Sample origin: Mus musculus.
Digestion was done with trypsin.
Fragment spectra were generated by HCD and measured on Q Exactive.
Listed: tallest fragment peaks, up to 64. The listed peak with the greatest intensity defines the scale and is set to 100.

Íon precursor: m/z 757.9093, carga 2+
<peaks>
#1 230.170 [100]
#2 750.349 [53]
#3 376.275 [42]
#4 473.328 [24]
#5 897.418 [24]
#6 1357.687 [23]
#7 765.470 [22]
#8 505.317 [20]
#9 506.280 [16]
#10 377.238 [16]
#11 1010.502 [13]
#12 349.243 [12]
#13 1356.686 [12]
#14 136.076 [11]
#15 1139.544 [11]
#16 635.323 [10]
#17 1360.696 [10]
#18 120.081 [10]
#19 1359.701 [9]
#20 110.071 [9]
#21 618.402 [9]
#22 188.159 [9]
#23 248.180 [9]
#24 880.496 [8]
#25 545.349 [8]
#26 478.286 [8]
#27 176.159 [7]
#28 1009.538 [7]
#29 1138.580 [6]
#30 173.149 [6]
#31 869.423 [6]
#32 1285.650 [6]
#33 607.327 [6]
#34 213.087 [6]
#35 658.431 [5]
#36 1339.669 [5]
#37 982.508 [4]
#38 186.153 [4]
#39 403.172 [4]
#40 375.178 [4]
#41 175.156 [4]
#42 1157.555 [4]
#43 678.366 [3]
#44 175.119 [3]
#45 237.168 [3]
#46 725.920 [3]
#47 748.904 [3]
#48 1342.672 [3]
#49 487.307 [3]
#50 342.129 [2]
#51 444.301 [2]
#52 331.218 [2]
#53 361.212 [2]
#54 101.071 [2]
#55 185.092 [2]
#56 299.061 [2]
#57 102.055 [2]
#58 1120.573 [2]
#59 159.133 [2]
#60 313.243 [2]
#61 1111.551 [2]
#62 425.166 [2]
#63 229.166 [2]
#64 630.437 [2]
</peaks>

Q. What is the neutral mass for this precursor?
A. Computed: 1513.804 Da. Method: (m/z − 1.00728) × 2.

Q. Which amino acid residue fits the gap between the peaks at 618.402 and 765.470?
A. The residue mass of phenylalanine (F) is 147.068, which matches the gap of 147.068.

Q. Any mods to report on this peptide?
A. Yes, this peptide has a TMT 6/10/11-plex tag on the N-terminus and a TMT 6/10/11-plex tag on K8.

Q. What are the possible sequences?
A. {"(tmt)-FEEDFIEK(tmt)": "very strong, 99%"}

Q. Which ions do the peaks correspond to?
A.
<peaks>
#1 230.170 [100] [cleaved tag]
#2 750.349 [53] [b4]
#3 376.275 [42] [y1]
#4 473.328 [24] [none]
#5 897.418 [24] [b5]
#6 1357.687 [23] [none]
#7 765.470 [22] [y4]
#8 505.317 [20] [y2]
#9 506.280 [16] [b2]
#10 377.238 [16] [b1]
#11 1010.502 [13] [b6]
#12 349.243 [12] [a1]
#13 1356.686 [12] [none]
#14 136.076 [11] [none]
#15 1139.544 [11] [b7]
#16 635.323 [10] [b3]
#17 1360.696 [10] [none]
#18 120.081 [10] [F immonium]
#19 1359.701 [9] [none]
#20 110.071 [9] [none]
#21 618.402 [9] [y3]
#22 188.159 [9] [none]
#23 248.180 [9] [none]
#24 880.496 [8] [y5]
#25 545.349 [8] [none]
#26 478.286 [8] [a2]
#27 176.159 [7] [none]
#28 1009.538 [7] [y6]
#29 1138.580 [6] [y7]
#30 173.149 [6] [none]
#31 869.423 [6] [a5]
#32 1285.650 [6] [none]
#33 607.327 [6] [a3]
#34 213.087 [6] [none]
#35 658.431 [5] [none]
#36 1339.669 [5] [none]
#37 982.508 [4] [a6]
#38 186.153 [4] [none]
#39 403.172 [4] [none]
#40 375.178 [4] [none]
#41 175.156 [4] [none]
#42 1157.555 [4] [none]
#43 678.366 [3] [none]
#44 175.119 [3] [none]
#45 237.168 [3] [none]
#46 725.920 [3] [none]
#47 748.904 [3] [precursor-H2O++]
#48 1342.672 [3] [none]
#49 487.307 [3] [y2-H2O]
#50 342.129 [2] [none]
#51 444.301 [2] [none]
#52 331.218 [2] [none]
#53 361.212 [2] [none]
#54 101.071 [2] [none]
#55 185.092 [2] [none]
#56 299.061 [2] [none]
#57 102.055 [2] [E immonium]
#58 1120.573 [2] [y7-H2O]
#59 159.133 [2] [none]
#60 313.243 [2] [none]
#61 1111.551 [2] [a7]
#62 425.166 [2] [none]
#63 229.166 [2] [none]
#64 630.437 [2] [none]
</peaks>

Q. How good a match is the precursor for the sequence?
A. The calculated m/z comes out at 757.9108, for an error of -2.0 ppm.

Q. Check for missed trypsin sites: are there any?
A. None.

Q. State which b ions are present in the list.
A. b1, b2, b3, b4, b5, b6 and b7.

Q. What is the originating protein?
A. Sorting nexin-33 (Snx33, Q4VAA7), residues 298 to 305.